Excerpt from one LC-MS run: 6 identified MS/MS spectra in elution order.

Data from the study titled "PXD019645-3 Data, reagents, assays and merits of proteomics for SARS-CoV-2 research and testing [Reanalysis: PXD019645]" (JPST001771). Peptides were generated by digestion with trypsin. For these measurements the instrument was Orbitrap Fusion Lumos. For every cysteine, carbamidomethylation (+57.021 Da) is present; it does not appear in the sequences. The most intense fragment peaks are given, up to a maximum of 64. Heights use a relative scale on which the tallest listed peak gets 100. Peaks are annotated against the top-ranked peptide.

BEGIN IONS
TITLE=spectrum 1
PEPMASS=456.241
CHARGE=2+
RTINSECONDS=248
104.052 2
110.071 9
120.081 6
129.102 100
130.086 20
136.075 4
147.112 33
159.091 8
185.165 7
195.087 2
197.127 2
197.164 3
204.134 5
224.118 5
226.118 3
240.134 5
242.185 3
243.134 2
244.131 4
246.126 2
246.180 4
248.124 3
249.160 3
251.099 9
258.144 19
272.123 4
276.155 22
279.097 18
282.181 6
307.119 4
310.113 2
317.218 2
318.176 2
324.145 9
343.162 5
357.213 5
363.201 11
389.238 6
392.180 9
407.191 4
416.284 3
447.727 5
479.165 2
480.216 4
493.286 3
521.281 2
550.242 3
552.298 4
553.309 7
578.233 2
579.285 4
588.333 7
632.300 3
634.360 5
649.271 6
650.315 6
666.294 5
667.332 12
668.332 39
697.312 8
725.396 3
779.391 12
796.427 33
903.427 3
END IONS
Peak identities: {"y1": 147.112, "y2": 246.180, "y3": 317.218, "y4": 416.284, "y6": 588.333, "y7": 725.396, "y7++": 363.201, "b2": 324.145, "b6": 666.294, "y1-H2O": 129.102, "y1-NH3": 130.086, "prec-NH3++": 447.727, "GDV internal": 272.123, "HGD internal": 310.113, "GDVA internal": 343.162, "imm. H": 110.071, "imm. W": 159.091}
Sequence: WHGDVAVK 0.99

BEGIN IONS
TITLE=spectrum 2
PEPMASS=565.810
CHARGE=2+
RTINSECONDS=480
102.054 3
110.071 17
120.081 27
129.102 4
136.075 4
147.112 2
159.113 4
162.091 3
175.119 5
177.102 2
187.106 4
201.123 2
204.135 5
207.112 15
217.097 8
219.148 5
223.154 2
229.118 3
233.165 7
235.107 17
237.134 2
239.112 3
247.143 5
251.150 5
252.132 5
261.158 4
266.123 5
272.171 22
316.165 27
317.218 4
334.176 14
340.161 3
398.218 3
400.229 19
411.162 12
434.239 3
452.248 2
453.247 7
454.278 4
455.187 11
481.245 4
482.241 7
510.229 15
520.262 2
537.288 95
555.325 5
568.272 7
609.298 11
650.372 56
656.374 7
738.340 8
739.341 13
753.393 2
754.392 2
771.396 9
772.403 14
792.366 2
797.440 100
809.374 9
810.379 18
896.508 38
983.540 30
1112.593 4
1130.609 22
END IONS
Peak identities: {"y1": 175.119, "y2": 272.171, "y3": 400.229, "y4": 537.288, "y5": 650.372, "y6": 797.440, "y7": 896.508, "y8": 983.540, "b2": 235.107, "b3": 334.176, "b4": 481.245, "y4-NH3": 520.262, "b2-H2O": 217.097, "b3-H2O": 316.165, "a2": 207.112, "a4": 453.247, "prec": 1130.609, "SV-CO internal": 159.113, "SV internal": 187.106, "VF-CO internal": 219.148, "IH-CO internal": 223.154, "FI-CO internal": 233.165, "VF internal": 247.143, "IH internal": 251.150, "FI internal": 261.158, "HQ internal": 266.123, "FIH internal": 398.218, "imm. H": 110.071, "imm. F": 120.081}
Sequence: FSVFIHQPR 0.99

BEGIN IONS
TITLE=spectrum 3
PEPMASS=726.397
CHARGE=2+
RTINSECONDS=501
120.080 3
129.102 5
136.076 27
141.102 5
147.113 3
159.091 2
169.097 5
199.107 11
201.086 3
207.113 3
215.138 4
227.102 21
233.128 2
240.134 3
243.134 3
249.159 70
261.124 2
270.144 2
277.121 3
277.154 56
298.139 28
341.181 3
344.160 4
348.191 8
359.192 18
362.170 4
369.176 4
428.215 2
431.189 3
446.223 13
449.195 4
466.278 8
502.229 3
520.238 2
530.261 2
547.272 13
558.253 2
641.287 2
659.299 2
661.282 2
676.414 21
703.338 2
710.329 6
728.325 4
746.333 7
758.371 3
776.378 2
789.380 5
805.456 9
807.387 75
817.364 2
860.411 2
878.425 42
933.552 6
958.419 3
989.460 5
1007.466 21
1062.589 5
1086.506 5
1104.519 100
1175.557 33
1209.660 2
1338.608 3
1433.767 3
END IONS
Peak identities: {"y4": 466.278, "y6": 676.414, "y7": 805.456, "y8": 933.552, "y9": 1062.589, "y10": 1209.660, "b2": 243.134, "b6": 776.378, "b6-H2O": 758.371, "b7-H2O++": 428.215, "a2": 215.138, "imm. F": 120.080}
Sequence: ELFEKEPLPPPR 0.90

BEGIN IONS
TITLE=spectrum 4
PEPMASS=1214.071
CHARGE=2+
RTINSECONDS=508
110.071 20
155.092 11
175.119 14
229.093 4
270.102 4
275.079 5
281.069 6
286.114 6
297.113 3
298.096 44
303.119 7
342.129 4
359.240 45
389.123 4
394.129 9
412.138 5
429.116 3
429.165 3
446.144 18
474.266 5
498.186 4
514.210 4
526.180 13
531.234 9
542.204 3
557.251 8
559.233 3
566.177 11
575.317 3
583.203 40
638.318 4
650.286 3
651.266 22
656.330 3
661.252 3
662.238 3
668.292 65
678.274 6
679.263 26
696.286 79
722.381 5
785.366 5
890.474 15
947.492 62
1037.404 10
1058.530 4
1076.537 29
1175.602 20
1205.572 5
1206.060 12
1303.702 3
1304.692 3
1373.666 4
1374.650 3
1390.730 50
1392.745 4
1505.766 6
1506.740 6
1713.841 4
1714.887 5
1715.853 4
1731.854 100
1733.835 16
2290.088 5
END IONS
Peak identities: {"y1": 175.119, "y3": 359.240, "y4": 474.266, "y5": 575.317, "y6": 722.381, "y8": 890.474, "y9": 947.492, "y10": 1076.537, "y11": 1175.602, "y12": 1303.702, "y13": 1390.730, "y14": 1505.766, "y16": 1731.854, "y21": 2290.088, "b2": 298.096, "b3": 412.138, "b4": 526.180, "b5": 583.203, "b6": 696.286, "b9": 1037.404, "y10-H2O": 1058.530, "y16-H2O": 1713.841, "b3-H2O": 394.129, "b5-NH3": 566.177, "b6-H2O": 678.274, "b6-NH3": 679.263, "a2": 270.102, "a4": 498.186, "a6": 668.292, "NN internal": 229.093, "CN internal": 275.079, "NNG internal": 286.114, "PED internal": 342.129, "CNN internal": 389.123, "CNNG internal": 446.144, "imm. H": 110.071}
Sequence: HCNNGIPEDSKVEGPAFTDAIR 0.99

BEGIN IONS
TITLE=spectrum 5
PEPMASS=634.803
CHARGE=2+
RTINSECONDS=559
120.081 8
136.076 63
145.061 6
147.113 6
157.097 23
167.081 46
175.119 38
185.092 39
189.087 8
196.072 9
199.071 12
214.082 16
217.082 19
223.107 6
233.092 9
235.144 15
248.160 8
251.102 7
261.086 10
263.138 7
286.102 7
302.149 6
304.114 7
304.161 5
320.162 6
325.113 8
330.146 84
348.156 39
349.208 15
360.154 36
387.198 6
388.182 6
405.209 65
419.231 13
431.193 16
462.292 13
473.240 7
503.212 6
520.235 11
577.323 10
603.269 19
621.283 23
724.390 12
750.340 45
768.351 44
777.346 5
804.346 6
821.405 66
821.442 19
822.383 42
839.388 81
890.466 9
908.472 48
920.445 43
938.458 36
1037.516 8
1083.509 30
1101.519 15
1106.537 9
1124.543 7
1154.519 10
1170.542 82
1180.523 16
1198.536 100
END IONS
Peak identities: {"y1": 147.113, "y2": 248.160, "y3": 349.208, "y4": 462.292, "y5": 577.323, "y6": 724.390, "y7": 821.442, "y8": 908.472, "y9": 1037.516, "y10": 1124.543, "b2": 145.061, "y8-H2O": 890.466, "y10-H2O": 1106.537, "b3-H2O": 214.082, "imm. F": 120.081}
Sequence: GSSESPFDLTTK 0.90

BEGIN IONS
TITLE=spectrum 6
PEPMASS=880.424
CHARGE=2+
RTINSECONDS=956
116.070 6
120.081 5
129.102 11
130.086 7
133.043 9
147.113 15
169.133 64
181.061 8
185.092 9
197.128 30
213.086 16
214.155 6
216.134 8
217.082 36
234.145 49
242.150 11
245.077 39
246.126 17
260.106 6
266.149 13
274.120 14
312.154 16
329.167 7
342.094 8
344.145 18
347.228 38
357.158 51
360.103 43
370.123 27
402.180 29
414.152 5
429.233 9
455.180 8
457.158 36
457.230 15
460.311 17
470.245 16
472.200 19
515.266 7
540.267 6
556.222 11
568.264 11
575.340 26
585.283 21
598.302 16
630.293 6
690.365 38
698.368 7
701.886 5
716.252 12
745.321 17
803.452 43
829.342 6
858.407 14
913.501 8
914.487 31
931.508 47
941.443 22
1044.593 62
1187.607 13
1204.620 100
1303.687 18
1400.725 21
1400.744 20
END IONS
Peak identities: {"y1": 147.113, "y2": 234.145, "y3": 347.228, "y4": 460.311, "y5": 575.340, "y6": 690.365, "y7": 803.452, "y8": 931.508, "y9": 1044.593, "y10": 1204.620, "y11": 1303.687, "y12": 1400.744, "b2": 245.077, "b3": 360.103, "b4": 457.158, "b5": 556.222, "b6": 716.252, "b7": 829.342, "y1-H2O": 129.102, "y1-NH3": 130.086, "y2-H2O": 216.134, "y8-H2O": 913.501, "y8-NH3": 914.487, "y10-NH3": 1187.607, "b3-H2O": 342.094, "a2": 217.082, "PV-CO internal": 169.133, "DP-CO internal": 185.092, "PV internal": 197.128, "DP internal": 213.086, "LQ-CO internal": 214.155, "LQ internal": 242.150, "CL-CO internal": 246.126, "VC internal": 260.106, "CL internal": 274.120, "DPV internal": 312.154, "LDD internal": 344.145, "PVC internal": 357.158, "CLQ internal": 402.180, "DILS internal": 429.233, "LDDI internal": 457.230, "PVCL internal": 470.245, "QLDD internal": 472.200, "CLQL internal": 515.266, "PVCLQ internal": 598.302, "imm. C(cam)": 133.043}
Sequence: DEDPVCLQLDDILSK 0.99